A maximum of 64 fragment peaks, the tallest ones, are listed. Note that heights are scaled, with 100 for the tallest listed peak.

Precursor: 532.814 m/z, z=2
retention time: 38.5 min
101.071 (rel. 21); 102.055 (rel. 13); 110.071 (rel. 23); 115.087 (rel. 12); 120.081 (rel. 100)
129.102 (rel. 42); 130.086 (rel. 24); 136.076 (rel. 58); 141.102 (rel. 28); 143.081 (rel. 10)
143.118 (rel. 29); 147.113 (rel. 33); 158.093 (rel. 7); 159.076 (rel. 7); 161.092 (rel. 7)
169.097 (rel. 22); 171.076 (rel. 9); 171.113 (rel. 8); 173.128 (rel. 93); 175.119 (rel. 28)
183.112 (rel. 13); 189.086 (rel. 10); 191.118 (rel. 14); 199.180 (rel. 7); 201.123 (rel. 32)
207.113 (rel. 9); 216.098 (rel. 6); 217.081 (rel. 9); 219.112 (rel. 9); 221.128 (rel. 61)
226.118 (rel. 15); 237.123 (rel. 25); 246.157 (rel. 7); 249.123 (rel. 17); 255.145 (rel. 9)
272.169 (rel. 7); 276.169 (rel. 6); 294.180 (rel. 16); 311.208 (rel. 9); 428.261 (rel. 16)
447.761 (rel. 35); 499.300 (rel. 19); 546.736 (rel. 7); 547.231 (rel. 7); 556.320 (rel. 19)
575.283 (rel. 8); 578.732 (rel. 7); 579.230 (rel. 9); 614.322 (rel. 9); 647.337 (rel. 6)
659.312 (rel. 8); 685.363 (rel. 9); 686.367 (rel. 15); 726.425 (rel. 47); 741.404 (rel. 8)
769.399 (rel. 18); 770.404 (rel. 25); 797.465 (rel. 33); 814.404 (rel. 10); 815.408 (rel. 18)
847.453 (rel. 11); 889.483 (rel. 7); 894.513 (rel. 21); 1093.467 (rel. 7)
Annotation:
- y(1) +R, 175.119
- y(4) +GPV, 428.261
- y(5) +Q, 556.320
- y(7) +GL, 726.425
- y(8) +A, 797.465
- y(9) +P, 894.513
- y(9)²⁺, 447.761
- b(2) +AV, 171.113
- y(1)-NH3, 158.093
- a(2), 143.118
- Imm-Q, 101.071
Interpretation: AVPAGLQGPVR, probability 98%
Mods: none; Formula: C47H81N15O13; Calculated mass: 1063.6138 Da; From protein: Small nuclear ribonucleoprotein-associated protein B (SmB, Q05856); Protein positions: 120-130; Organism: Drosophila melanogaster; Peptide ends: one end was not made by the enzyme; Residues whose order the peaks leave open: A1-V2, G5-L6, G8-V10

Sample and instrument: The material is from Drosophila melanogaster. Protease used: trypsin. Tandem mass spectra were obtained on Q Exactive by means of HCD fragmentation.